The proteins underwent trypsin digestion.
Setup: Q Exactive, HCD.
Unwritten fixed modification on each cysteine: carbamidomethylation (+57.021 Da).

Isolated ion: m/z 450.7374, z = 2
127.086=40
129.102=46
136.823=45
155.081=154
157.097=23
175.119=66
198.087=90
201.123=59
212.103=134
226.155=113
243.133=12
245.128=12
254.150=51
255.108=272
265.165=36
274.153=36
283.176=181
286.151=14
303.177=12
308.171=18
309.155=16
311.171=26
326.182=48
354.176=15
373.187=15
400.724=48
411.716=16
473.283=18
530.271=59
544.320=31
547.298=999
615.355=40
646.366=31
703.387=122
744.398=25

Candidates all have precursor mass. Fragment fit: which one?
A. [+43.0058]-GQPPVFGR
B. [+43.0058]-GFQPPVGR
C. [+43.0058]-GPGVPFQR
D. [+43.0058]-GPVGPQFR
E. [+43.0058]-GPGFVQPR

[+43.0058]-GPGVPFQR, listed as C. Matched b and y fragment ions: 2 for A, 2 for B, 10 for C, 7 for D and 6 for E.

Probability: 0.85
Peak identities: 547.30 [y4], 255.11 [b3], 155.08 [int. PG], 703.39 [y6], 198.09 [b2], 175.12 [y1], 530.27 [y4-17], 254.15 [int. PGV], 326.18 [a4], 400.72 [y7(2+)], 129.10 [int. GV-28], 127.09 [int. PG-28], 274.15 [y4(2+)], 646.37 [y5], 157.10 [int. GV], 373.19 [int. PFQ], 354.18 [b4], 286.15 [y2-17], 245.13 [int. PF], 303.18 [y2]